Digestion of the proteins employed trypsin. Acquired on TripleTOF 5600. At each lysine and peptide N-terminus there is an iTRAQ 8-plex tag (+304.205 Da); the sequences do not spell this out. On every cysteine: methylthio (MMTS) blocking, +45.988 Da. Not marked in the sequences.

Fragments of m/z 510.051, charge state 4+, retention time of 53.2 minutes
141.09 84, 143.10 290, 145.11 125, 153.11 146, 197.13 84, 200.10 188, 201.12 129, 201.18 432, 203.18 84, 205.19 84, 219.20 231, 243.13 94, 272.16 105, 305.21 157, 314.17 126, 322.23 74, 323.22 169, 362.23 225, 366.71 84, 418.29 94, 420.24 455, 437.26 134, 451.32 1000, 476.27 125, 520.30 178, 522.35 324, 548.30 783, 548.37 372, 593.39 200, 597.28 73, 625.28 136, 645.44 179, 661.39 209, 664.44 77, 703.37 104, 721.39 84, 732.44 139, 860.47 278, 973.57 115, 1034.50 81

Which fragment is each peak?
451.32 = y1 | 522.35 = y2 | 593.39 = y3 | 420.24 = b1 | 548.30 = b2 | 661.39 = b3 | 860.47 = b5 | 973.57 = b6 | 520.30 = a2 | 200.10 = internal AQ | 201.12 = internal SL | 243.13 = internal LE | 314.17 = internal LEA | 305.21 = cleaved tag

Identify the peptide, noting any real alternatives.
* DQIAQLEASLAAAK (secure)

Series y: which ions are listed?
y1, y2 and y3.